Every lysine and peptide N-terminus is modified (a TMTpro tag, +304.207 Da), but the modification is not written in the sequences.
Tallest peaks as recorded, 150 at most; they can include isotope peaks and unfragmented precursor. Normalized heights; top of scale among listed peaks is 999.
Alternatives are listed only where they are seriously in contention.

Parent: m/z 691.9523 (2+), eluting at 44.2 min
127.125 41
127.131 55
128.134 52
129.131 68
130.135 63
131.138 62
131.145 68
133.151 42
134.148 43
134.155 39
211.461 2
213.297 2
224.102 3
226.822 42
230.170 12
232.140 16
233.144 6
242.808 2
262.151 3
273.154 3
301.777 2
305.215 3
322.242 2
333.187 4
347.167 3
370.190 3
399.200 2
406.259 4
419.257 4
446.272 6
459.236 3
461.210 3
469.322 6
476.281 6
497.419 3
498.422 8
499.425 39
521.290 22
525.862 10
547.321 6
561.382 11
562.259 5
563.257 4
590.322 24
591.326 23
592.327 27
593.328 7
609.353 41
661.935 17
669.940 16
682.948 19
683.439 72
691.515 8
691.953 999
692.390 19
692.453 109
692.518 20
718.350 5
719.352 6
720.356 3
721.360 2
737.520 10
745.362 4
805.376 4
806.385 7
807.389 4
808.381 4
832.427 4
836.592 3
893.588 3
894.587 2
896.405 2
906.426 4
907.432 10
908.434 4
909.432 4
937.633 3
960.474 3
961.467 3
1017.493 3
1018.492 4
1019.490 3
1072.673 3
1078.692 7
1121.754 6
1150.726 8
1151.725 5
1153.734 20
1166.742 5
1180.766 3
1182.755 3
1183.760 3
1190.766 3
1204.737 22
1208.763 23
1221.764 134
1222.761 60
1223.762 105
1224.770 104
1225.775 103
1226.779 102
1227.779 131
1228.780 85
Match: KVTLASR
Conf.: 99%
Modified residues: only the fixed ones; Molecular formula: C49[13C]14H113N13[15N]4O16; Backbone bonds with an ion: 5 of 6; Protein: Putative cytochrome B subunit (sdhC, Q6MRQ1); Taxon: Bdellovibrio bacteriovorus; Precursor neutral mass: 1381.890 Da
Assignments:
691.953,precursor^2+
692.453,precursor^2+ M+1
683.439,precursor-NH3^2+
131.145,tag reporter
129.131,tag reporter
130.135,tag reporter
131.138,tag reporter
127.131,tag reporter
128.134,tag reporter
134.148,tag reporter
133.151,tag reporter
127.125,tag reporter
134.155,tag reporter
682.948,precursor-H2O^2+
561.382,b5^2+
737.520,b1
525.862,b4^2+
446.272,y4
1121.754,b5
547.321,y5
333.187,y3
836.592,b2
1190.766,b6-H2O
305.215,cleaved tag
937.633,b3
262.151,y2

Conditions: Source organism: Bdellovibrio bacteriovorus HD100. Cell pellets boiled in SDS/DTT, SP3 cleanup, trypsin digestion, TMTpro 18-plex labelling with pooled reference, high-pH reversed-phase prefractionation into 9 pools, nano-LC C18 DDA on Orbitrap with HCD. Sample details: strain: HD100 and K-12 MG1655; material: cell pellet; genotype: wild type; medium: Ca/HEPES buffer. Protease used: trypsin. The instrument in this experiment was Orbitrap Fusion Lumos.